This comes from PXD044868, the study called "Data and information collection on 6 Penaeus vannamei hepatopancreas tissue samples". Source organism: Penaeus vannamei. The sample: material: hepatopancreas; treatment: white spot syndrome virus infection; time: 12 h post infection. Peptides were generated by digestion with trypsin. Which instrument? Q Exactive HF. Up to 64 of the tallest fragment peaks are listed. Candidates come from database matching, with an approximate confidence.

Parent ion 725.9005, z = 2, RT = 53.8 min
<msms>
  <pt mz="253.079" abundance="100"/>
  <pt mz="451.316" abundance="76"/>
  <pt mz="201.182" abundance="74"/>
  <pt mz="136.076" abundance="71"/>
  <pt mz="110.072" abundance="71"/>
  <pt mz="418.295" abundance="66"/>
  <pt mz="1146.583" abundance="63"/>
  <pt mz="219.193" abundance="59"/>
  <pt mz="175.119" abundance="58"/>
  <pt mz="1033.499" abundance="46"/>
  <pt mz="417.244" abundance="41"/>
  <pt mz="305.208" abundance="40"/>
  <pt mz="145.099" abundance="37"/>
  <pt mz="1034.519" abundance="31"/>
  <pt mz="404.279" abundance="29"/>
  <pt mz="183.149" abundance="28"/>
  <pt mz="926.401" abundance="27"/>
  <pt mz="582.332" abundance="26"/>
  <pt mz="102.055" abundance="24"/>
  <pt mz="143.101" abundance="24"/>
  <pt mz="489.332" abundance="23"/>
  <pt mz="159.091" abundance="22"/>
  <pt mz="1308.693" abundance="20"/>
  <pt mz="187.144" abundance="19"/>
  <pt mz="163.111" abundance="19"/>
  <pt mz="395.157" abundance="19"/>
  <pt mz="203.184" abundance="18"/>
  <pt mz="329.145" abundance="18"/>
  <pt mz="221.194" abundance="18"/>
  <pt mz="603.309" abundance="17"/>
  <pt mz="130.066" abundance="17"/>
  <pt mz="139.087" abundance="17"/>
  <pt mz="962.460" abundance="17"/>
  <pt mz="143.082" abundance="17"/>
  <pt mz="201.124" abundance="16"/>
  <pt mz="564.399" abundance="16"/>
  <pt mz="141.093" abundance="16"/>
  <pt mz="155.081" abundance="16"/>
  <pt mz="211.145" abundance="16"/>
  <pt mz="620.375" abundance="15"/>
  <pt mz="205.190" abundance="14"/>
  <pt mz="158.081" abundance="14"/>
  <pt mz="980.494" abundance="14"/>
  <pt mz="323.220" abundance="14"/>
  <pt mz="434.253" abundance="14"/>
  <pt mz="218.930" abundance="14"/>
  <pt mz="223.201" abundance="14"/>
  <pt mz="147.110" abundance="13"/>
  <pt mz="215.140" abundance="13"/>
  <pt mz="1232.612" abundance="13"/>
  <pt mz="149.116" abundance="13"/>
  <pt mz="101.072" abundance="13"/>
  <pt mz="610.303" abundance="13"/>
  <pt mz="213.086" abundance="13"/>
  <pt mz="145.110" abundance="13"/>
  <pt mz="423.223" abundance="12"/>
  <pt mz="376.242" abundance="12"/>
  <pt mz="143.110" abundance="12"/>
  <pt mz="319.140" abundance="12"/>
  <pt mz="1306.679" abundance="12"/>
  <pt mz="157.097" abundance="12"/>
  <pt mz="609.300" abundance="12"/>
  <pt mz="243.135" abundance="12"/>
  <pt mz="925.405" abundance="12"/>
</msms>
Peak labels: {"102.06": "immonium E", "175.12": "y(1)", "417.24": "y(3)", "418.30": "b(1)", "489.33": "b(2)", "603.31": "y(5)", "620.38": "b(3)", "962.46": "y(8)", "1033.50": "y(9)"}
Proposed sequence: [+304.2054]-LAMVEADLER
P(correct): 99%
PTMs: an iTRAQ 8-plex tag on the N-terminus; Molecular formula: C55[13C]7H107N16[15N]O20S; Mass error: +4.2 ppm; Backbone bonds with an ion: 6 of 9; Measured neutral mass: 1449.786 Da